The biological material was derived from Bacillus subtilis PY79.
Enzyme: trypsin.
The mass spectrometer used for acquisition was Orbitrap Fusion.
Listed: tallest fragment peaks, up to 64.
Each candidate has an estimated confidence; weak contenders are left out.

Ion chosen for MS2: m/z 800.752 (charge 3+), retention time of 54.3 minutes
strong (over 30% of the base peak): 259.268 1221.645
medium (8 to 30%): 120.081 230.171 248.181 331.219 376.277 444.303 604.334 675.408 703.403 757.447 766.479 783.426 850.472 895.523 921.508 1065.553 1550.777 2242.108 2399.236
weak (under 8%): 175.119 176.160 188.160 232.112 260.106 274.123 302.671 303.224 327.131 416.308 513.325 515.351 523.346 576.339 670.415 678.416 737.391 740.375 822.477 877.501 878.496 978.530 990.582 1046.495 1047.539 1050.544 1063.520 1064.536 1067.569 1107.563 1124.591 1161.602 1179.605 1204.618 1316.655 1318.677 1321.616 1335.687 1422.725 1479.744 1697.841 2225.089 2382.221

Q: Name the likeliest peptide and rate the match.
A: (+229.16)-TIC(+57.02)VFAGSNPGGN(+0.98)EAYK(+229.16)R (99%)

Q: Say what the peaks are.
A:
ion	m/z
y1	175.119
y4	766.479
y5	895.523
y7	1067.569
y8	1124.591
y9	1221.645
y10	1335.687
y11	1422.725
y12	1479.744
y12^2	740.375
y13	1550.777
y14	1697.841
b1	331.219
b2	444.303
b3	604.334
b4	703.403
b5	850.472
b6	921.508
b7	978.530
b8	1065.553
b9	1179.605
y2-NH3	515.351
y3-NH3	678.416
y5-NH3	878.496
y7-NH3	1050.544
y8-NH3	1107.563
y9-NH3	1204.618
b9-H2O	1161.602
b11-NH3	1316.655
a1	303.224
a2	416.308
a3	576.339
a4	675.408
a5	822.477
internal C(+57.02)V-CO	232.112
internal C(+57.02)V	260.106
internal IC(+57.02)	274.123
internal PGGN(+0.98)	327.131
immonium F	120.081
whole tag	230.171

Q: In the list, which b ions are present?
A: b1, b2, b3, b4, b5, b6, b7, b8 and b9.

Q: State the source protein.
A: LOG family protein YvdD (yvdD, O06986), residues 3 to 20.